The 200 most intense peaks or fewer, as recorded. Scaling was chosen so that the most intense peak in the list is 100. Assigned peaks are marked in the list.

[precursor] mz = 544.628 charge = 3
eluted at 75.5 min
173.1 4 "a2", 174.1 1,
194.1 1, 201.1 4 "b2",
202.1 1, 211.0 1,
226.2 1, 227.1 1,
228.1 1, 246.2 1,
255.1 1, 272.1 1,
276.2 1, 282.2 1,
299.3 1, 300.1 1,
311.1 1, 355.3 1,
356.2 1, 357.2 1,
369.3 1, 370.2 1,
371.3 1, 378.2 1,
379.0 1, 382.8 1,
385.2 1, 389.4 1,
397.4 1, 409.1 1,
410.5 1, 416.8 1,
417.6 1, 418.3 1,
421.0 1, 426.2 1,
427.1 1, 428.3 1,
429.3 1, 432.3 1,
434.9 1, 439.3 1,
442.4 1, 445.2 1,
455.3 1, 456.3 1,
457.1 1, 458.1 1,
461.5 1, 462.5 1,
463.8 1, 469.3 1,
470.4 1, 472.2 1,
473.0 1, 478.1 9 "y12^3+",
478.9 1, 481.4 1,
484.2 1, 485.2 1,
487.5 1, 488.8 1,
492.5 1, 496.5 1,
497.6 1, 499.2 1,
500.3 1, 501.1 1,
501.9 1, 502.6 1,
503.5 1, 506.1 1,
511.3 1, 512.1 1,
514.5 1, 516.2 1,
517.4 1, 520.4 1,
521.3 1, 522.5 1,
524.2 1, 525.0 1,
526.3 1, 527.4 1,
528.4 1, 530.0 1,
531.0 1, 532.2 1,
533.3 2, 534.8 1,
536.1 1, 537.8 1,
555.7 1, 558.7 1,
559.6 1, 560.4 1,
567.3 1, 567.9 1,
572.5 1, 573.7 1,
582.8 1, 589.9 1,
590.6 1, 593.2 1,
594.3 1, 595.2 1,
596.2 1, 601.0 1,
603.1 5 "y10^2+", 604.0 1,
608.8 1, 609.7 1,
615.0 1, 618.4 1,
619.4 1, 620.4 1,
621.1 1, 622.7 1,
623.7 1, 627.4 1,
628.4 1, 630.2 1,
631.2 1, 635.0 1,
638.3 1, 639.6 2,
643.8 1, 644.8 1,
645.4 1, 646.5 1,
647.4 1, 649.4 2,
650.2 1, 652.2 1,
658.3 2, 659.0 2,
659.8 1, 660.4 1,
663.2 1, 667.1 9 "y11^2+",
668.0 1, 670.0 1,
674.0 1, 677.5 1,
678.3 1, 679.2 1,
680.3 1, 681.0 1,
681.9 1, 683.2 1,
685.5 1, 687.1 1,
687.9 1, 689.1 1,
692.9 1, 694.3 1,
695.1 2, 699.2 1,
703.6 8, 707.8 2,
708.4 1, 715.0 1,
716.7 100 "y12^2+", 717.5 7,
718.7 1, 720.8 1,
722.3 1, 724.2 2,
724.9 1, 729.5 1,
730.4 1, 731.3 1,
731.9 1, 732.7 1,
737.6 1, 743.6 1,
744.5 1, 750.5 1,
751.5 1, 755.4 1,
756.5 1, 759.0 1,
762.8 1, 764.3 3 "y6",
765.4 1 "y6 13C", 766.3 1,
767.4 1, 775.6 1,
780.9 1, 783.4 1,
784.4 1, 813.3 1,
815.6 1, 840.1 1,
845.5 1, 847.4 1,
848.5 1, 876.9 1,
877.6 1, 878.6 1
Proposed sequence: TVVQAQKLDEMLEK (prob. 90%)
Calculated monoisotopic mass: 1630.8600 Da | Matched intensity: 61% | Cleavages seen: 4 of 13 | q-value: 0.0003 | Protein match: adenylate kinase (KIW84_042018, A0A9D5AS10) | Neutral mass: 1630.862 Da | Order taken from the database: T1-V2, A5-L8, D9-K14

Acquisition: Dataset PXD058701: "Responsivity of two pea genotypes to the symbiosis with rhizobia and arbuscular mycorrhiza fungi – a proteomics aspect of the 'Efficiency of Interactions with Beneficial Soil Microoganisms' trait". The origin of the sample is Lathyrus oleraceus. The sample: strain: k-3358 (low responsive); material: root; treatment: non-inoculated control; time: 4 weeks growth; medium: non-sterile soil. Protease used: trypsin. MS instrument: LTQ Orbitrap | fragmentation: CID. Low-resolution MS/MS; allow 0.5 m/z on fragment masses.